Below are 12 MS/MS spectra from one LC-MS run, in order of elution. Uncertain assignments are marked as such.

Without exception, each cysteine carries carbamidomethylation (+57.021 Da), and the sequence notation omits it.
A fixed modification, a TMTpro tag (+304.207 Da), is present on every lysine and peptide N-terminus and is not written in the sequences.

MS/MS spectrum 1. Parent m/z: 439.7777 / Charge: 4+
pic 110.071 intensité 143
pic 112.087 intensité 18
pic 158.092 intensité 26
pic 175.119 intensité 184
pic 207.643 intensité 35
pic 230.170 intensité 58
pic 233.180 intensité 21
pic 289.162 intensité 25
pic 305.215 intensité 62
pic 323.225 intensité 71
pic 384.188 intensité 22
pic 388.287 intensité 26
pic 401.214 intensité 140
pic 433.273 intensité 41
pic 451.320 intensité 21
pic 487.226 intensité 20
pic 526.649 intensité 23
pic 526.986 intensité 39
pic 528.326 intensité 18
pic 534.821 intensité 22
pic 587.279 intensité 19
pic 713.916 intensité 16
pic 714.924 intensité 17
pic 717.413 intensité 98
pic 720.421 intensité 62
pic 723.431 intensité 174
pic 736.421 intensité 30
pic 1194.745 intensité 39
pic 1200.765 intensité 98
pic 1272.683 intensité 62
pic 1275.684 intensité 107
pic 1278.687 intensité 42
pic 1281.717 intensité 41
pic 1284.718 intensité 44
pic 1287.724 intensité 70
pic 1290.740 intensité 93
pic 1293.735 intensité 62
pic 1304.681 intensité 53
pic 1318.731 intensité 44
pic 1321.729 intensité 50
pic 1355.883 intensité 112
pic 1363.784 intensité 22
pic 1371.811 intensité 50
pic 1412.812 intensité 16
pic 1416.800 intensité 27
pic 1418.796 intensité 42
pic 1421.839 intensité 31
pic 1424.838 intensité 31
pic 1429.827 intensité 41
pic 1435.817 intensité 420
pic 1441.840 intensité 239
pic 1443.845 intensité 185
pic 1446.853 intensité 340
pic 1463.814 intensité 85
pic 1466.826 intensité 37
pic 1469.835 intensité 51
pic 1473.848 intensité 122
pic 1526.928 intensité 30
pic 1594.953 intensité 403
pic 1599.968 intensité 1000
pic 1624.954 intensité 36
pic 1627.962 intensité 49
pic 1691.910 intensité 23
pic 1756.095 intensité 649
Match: KGKEPER
How sure: 0.40
Alternative assignments: other (confidence 0.60)
Precursor neutral mass: 1755.082 Da
Labelled peaks: precursor (1756.10), y1 (175.12), y3 (401.21), b4 (1355.88), cleaved tag (305.22), y1-NH3 (158.09), y3-NH3 (384.19), imm. R-NH3 (112.09)

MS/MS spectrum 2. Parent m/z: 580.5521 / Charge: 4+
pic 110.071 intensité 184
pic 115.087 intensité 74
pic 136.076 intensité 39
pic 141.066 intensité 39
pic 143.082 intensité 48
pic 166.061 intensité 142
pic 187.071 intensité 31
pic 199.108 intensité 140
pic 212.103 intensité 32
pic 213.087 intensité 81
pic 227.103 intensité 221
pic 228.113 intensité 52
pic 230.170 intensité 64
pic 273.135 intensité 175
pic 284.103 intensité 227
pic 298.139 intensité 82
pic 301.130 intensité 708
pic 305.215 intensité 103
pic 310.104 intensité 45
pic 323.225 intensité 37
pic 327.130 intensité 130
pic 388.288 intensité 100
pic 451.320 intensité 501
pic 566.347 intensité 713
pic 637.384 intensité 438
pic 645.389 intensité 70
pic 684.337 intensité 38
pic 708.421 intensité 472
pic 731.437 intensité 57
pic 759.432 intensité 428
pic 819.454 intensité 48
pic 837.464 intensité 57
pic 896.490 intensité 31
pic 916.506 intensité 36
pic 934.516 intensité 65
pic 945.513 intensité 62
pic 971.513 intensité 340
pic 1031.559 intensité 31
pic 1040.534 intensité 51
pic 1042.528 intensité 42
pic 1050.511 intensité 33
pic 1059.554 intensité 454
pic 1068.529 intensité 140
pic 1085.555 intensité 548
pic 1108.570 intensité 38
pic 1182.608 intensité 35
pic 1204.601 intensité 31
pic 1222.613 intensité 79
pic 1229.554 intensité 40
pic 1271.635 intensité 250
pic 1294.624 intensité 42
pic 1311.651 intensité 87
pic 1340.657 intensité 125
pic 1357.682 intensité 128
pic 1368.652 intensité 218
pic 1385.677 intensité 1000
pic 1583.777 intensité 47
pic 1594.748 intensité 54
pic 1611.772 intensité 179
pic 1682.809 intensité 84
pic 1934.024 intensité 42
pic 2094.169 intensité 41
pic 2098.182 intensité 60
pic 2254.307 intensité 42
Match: not identified
Precursor neutral mass: 2318.179 Da

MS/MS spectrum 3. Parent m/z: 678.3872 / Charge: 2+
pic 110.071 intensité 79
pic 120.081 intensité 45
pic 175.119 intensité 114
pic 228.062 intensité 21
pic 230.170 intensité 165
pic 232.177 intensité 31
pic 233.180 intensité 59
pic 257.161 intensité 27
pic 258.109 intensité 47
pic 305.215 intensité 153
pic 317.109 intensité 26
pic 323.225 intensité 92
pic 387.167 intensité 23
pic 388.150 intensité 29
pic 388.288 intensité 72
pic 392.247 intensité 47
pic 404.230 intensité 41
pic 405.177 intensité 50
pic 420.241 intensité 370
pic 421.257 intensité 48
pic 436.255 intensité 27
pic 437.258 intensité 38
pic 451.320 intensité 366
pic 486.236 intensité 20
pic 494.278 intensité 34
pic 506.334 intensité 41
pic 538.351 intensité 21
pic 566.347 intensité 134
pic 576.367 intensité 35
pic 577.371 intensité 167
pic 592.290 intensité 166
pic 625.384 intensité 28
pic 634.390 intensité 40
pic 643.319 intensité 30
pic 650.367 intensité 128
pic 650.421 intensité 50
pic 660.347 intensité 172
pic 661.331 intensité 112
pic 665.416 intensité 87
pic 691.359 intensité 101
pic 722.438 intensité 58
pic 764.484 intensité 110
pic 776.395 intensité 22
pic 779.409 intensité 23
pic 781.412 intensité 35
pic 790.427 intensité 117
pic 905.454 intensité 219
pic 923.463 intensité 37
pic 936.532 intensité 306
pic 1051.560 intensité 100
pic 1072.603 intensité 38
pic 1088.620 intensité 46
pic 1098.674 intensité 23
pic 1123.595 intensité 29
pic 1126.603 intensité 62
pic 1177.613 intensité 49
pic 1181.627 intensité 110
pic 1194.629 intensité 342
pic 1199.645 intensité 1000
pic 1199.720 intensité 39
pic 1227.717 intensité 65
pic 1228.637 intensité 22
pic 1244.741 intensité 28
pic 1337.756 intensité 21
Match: unidentified
Precursor neutral mass: 1354.760 Da

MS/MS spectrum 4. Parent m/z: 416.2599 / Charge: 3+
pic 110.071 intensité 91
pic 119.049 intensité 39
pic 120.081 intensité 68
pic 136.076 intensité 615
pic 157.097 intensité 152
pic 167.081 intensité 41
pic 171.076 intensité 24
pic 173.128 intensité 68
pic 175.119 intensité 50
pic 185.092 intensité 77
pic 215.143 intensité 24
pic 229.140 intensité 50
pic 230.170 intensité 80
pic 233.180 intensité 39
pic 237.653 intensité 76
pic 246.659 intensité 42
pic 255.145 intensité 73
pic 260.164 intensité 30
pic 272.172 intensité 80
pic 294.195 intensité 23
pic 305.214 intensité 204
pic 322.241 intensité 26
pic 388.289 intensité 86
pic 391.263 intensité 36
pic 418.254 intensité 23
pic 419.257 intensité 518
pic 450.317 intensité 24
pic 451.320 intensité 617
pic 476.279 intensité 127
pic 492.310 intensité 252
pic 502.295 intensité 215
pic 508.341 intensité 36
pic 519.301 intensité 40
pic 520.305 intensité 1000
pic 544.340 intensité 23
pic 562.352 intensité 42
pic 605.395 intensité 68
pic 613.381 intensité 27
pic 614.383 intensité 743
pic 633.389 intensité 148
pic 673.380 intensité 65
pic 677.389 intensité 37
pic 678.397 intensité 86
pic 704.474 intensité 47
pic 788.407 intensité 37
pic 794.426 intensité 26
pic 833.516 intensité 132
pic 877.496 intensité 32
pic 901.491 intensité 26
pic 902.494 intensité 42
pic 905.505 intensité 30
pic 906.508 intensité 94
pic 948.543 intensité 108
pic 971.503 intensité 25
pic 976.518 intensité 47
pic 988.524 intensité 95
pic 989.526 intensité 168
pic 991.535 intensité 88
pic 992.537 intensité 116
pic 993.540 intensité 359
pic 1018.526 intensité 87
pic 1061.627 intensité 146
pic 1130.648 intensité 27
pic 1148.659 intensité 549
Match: unidentified
Precursor neutral mass: 1245.758 Da

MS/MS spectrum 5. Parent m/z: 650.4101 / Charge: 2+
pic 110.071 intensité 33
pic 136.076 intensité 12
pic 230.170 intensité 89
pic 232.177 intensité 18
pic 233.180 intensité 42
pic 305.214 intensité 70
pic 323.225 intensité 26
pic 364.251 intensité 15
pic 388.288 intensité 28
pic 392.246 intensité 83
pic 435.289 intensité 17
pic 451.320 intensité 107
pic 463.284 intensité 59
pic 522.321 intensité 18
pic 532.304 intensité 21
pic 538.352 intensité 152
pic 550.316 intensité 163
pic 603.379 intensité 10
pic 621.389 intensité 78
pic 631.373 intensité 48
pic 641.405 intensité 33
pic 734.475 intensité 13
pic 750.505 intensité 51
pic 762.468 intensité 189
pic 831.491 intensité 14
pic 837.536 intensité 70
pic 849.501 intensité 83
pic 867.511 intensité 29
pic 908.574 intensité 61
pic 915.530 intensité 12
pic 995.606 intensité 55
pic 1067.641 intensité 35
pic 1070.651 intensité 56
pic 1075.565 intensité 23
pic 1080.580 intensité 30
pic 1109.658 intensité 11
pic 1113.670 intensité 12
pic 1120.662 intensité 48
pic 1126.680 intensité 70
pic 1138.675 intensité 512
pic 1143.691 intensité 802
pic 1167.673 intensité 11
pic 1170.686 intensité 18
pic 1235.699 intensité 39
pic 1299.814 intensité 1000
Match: SASVLSK
How sure: 0.80
Alternative assignments: other (confidence 0.20)
Precursor neutral mass: 1298.806 Da
Labelled peaks: precursor (1299.81), b5 (762.47), b3 (550.32), y2 (538.35), y1 (451.32), b1 (392.25), b6 (849.50), cleaved tag (305.21), y5 (837.54), y6 (908.57), b2 (463.28), y4 (750.51), b4-H2O (631.37), precursor-H2O²⁺ (641.41), b3-H2O (532.30), a3 (522.32), a2 (435.29), a1 (364.25), b6-H2O (831.49), a5 (734.48)

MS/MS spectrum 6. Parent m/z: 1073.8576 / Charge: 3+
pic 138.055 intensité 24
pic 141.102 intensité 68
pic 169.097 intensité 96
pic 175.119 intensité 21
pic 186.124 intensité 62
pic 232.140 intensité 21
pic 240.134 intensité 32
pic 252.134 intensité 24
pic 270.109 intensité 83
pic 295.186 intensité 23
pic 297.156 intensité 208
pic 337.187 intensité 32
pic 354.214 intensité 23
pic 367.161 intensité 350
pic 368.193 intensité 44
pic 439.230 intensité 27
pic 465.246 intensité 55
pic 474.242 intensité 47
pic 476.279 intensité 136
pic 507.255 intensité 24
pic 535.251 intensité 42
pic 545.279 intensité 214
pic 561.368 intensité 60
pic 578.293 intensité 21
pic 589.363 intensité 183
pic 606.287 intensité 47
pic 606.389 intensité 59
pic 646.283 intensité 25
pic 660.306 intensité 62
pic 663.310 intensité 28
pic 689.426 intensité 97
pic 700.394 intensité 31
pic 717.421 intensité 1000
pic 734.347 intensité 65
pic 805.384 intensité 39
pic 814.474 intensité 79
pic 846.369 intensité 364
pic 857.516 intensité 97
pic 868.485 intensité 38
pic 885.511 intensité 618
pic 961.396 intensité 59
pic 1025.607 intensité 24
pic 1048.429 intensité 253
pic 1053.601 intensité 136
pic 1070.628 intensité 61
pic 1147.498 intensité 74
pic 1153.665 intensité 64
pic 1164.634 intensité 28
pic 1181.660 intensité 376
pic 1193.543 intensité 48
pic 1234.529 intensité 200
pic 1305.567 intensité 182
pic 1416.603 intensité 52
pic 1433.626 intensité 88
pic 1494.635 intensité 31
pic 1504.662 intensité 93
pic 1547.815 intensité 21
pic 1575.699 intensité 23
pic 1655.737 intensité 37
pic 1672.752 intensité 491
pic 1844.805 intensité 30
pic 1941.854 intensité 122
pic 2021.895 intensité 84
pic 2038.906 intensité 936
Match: unknown
Precursor neutral mass: 3218.551 Da

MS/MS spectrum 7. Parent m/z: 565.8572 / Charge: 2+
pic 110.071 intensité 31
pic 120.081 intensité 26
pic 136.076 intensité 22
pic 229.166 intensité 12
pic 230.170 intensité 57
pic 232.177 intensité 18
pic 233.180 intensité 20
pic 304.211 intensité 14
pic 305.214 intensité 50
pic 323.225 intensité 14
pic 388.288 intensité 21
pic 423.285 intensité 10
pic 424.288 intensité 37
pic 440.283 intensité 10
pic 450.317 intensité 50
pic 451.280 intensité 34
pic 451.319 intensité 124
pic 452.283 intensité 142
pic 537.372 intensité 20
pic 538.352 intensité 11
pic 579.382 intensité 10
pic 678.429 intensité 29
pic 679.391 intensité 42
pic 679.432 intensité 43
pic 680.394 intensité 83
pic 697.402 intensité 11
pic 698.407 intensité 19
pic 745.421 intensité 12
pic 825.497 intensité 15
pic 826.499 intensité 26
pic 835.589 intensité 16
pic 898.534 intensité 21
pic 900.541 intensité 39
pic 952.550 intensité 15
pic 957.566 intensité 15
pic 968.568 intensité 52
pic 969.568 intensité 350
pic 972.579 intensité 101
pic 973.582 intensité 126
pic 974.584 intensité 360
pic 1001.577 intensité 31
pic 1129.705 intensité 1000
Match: no reliable match
Precursor neutral mass: 1129.700 Da

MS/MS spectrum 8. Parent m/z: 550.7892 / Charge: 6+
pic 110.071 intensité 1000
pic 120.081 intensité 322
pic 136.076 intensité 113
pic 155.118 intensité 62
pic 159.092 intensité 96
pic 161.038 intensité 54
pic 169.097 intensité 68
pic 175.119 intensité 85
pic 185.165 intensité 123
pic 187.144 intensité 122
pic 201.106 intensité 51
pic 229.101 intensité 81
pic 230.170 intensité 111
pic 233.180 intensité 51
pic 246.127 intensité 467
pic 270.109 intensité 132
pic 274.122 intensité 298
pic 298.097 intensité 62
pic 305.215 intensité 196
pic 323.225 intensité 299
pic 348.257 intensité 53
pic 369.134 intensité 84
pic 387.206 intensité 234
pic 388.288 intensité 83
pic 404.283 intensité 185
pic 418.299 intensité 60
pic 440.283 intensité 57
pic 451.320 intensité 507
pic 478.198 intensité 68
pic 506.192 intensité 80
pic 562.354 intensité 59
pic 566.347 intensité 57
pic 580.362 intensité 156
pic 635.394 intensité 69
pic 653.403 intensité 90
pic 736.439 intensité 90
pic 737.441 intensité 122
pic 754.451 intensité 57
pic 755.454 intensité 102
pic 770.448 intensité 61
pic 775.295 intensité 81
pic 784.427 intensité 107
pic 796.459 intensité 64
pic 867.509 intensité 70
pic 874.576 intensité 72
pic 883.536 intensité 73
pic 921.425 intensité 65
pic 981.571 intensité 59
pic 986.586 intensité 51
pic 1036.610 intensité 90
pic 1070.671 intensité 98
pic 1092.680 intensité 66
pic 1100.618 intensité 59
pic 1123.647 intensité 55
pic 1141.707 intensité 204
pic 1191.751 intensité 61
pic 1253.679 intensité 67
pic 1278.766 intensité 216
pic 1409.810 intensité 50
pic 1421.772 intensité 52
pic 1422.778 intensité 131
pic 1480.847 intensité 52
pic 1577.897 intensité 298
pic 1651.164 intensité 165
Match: unknown
Precursor neutral mass: 3298.692 Da

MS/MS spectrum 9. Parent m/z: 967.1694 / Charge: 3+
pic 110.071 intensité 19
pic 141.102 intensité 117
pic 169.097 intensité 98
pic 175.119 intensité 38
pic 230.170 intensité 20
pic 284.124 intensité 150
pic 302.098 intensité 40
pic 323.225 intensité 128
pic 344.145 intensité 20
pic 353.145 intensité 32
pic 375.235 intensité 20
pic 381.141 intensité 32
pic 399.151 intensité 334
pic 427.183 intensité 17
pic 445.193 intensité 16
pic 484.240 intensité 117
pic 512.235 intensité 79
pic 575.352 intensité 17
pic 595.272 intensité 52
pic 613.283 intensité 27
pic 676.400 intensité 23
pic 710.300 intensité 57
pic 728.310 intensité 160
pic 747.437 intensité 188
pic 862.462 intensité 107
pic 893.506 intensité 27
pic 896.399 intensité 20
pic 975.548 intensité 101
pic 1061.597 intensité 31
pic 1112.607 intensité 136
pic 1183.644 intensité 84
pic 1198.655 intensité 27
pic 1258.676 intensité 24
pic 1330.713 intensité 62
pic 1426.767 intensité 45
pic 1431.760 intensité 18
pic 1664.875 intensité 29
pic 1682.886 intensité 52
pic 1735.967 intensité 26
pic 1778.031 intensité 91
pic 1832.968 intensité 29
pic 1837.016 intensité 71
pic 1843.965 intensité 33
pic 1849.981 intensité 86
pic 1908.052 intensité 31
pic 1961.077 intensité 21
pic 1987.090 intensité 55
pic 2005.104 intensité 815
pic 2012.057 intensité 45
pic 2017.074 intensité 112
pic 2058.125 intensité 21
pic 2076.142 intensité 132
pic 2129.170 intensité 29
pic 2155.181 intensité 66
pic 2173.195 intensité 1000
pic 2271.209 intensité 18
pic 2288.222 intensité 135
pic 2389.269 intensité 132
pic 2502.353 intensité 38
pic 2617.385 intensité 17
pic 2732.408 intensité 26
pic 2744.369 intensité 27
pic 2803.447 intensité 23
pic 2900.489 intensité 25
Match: unassigned
Precursor neutral mass: 2898.486 Da

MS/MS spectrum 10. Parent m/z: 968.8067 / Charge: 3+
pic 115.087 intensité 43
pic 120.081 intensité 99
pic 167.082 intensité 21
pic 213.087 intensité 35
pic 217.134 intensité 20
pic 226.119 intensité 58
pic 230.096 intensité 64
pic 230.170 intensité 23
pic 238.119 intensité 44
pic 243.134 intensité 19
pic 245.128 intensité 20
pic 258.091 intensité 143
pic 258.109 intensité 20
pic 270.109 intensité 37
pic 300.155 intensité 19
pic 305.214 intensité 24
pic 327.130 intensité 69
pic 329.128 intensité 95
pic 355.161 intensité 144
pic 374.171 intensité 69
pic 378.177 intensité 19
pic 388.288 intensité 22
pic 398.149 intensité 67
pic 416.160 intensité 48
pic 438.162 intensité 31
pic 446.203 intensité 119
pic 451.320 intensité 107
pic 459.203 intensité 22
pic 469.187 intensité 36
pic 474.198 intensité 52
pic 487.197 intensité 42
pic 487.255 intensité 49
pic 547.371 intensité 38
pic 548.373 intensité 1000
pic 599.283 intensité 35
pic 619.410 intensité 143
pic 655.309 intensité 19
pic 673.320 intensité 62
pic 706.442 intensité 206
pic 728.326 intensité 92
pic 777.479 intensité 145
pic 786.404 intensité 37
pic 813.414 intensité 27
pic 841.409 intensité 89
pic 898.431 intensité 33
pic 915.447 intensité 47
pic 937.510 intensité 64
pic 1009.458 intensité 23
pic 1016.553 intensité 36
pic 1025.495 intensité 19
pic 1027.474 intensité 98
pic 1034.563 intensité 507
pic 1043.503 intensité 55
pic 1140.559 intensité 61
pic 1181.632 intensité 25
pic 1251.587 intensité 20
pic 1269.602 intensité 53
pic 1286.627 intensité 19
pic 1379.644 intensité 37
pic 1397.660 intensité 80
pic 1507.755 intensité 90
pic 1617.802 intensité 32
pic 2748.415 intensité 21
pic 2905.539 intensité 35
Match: unknown
Precursor neutral mass: 2903.398 Da

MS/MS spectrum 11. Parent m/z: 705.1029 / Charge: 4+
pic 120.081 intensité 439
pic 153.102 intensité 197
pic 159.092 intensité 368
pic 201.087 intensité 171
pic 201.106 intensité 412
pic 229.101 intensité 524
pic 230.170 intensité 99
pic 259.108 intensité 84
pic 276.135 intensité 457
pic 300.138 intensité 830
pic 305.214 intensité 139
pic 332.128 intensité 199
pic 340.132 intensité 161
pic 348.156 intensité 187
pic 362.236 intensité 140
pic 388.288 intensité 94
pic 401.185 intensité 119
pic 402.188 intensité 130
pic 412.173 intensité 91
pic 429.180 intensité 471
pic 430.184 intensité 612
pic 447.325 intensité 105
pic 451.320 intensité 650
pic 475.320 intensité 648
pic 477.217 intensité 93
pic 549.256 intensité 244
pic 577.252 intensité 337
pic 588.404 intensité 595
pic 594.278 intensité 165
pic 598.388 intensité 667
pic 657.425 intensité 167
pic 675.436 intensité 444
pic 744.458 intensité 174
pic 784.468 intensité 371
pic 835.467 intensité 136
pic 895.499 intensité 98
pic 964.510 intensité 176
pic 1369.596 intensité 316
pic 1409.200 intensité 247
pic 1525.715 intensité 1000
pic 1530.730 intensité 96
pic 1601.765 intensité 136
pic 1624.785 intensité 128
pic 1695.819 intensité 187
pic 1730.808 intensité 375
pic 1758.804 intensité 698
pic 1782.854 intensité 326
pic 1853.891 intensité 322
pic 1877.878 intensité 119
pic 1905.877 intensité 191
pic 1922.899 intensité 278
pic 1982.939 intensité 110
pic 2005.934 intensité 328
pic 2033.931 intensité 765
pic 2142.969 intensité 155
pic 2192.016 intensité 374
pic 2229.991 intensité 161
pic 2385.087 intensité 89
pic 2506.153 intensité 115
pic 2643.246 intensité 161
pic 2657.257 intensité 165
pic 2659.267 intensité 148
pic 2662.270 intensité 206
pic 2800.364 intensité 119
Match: unknown
Precursor neutral mass: 2816.382 Da

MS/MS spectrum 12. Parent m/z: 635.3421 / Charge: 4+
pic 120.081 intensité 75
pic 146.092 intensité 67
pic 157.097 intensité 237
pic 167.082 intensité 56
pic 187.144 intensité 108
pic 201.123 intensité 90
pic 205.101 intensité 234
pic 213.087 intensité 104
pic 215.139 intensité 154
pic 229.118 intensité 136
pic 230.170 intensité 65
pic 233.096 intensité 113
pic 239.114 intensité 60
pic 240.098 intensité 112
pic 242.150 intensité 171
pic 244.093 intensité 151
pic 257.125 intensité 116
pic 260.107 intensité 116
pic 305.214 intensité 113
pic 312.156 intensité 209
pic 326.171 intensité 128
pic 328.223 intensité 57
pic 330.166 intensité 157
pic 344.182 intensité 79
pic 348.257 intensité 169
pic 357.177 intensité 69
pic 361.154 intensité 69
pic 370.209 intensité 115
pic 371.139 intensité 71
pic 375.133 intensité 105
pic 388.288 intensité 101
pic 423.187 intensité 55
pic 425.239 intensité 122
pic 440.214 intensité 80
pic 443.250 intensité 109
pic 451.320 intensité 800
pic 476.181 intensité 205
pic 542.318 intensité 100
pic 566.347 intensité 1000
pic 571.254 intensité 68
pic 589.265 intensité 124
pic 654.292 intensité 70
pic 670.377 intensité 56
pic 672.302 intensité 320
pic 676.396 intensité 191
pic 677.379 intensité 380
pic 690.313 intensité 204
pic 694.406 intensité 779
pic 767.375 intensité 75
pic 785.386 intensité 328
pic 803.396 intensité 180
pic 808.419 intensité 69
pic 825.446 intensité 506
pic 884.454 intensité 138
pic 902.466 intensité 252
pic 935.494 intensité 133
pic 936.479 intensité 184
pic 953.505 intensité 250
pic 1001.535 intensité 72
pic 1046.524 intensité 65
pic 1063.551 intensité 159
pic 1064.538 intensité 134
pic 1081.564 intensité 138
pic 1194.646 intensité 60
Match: no peptide assigned
Precursor neutral mass: 2537.339 Da

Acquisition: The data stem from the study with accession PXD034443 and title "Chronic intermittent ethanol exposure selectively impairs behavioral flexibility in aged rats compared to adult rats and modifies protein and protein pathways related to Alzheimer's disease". The sample was sourced from Rattus norvegicus. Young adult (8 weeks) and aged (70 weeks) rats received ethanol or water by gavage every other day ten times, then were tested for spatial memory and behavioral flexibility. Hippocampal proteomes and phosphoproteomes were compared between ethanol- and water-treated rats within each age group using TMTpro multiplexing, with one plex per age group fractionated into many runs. The sample: material: hippocampus; time: young adult (8 weeks old at start); tmt mix: ethanol gavage and water gavage rats; fraction: 12. Digestion protease: trypsin. Instrument = Q Exactive HF.